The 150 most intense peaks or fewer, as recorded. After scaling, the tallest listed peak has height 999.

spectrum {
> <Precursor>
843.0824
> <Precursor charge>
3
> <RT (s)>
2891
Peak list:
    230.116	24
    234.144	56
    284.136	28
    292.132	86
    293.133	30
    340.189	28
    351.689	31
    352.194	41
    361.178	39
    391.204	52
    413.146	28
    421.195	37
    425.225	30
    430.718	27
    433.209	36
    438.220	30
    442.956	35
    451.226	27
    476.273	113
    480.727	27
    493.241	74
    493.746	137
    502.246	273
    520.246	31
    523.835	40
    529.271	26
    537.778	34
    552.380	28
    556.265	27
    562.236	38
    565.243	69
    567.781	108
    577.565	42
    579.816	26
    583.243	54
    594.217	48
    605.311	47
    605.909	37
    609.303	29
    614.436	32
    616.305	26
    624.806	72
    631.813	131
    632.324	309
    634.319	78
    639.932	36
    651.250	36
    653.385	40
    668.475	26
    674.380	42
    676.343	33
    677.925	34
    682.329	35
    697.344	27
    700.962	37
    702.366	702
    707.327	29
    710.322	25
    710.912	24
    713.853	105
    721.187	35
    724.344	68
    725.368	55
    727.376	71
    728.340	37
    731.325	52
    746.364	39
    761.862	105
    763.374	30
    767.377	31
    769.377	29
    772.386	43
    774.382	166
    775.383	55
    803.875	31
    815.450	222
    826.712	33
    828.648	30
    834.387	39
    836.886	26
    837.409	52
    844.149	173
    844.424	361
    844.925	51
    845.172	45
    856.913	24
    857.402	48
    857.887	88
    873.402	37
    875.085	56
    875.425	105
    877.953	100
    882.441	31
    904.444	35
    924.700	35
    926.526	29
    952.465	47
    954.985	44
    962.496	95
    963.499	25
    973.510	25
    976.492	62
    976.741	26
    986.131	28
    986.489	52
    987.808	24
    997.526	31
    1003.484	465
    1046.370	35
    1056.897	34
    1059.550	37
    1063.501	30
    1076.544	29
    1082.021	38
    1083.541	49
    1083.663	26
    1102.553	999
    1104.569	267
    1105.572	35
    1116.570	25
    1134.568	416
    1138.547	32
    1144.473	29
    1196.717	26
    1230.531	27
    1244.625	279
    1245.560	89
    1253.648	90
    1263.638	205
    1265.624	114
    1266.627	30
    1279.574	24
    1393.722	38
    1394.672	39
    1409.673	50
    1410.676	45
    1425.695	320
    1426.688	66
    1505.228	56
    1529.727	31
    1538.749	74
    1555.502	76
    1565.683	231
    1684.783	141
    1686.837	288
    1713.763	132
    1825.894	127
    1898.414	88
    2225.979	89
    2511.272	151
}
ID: LPNGSGTFTQVYQN(deam)GFLPEIESK (confidence 0.95)
Elemental formula: C114H171N27O38; Mass error: -1.0 ppm; Matched intensity: 39%; Backbone bonds with an ion: 11 of 22; Source protein: Iron complex outermembrane recepter protein (SAMN05444388_101451, A0A1M5GK54); Taxon: Flavobacterium johnsoniae; Observed mass: 2526.225 Da; Order not shown by the fragments: L1-F8, N14-F16, I20-E21, S22-K23
Ions assigned: y2 (234.144), y4 (476.273), y5 (605.311), y6 (702.366), y6++ (351.689), y7 (815.450), y10 (1134.568), y10++ (567.781), y11++ (631.813), y12 (1425.695), b8 (774.382), b9 (875.425), b10 (1003.484), b11 (1102.553), b12 (1265.624), b17 (1825.894), y10-H2O (1116.570), y11-H2O (1244.625), b5-H2O (451.226), b7-H2O (609.303), b9-H2O (857.402), parent-NH3+++ (837.409), int(LPE) (340.189), int(N(deam)GFL) (433.209), int(PEIES) (556.265), b8 isotope (775.383), b12 isotope (1266.627), y12 isotope (1426.688)

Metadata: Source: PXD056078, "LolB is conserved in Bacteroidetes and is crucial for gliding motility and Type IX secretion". Source species: Flavobacterium johnsoniae. Peptides were produced with trypsin as the protease. Source instrument: timsTOF Pro.